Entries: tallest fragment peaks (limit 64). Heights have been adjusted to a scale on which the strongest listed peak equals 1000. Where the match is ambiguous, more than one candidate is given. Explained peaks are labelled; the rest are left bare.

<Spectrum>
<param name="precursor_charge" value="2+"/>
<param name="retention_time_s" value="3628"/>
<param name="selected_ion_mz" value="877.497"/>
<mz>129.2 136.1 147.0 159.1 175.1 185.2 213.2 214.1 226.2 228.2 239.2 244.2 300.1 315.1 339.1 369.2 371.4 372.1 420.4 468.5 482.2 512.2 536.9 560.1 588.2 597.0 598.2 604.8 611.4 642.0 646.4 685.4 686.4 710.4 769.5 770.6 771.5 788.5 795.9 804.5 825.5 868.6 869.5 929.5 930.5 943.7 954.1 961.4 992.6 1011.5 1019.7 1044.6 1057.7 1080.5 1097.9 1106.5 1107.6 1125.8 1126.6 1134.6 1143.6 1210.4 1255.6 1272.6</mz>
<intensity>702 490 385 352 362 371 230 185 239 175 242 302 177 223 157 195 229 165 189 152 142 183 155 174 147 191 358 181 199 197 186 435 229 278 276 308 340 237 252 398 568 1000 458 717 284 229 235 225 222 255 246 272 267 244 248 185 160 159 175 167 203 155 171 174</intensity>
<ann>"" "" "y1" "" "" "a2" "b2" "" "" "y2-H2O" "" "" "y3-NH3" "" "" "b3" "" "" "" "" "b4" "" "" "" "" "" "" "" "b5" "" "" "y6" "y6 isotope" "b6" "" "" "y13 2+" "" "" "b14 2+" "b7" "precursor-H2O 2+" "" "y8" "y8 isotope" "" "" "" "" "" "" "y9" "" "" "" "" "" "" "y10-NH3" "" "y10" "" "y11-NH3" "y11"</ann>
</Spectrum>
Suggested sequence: VIRLEVN[+0.9840]EDRIVAVQ (0.99)
Matched intensity: 41%; Cleavages seen: 8 of 14; Neutral mass: 1752.979 Da

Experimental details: Digestion of the proteins employed trypsin. Acquisition: HCD on Orbitrap Fusion. Fragments were measured at unit resolution, so match them within 0.5 m/z.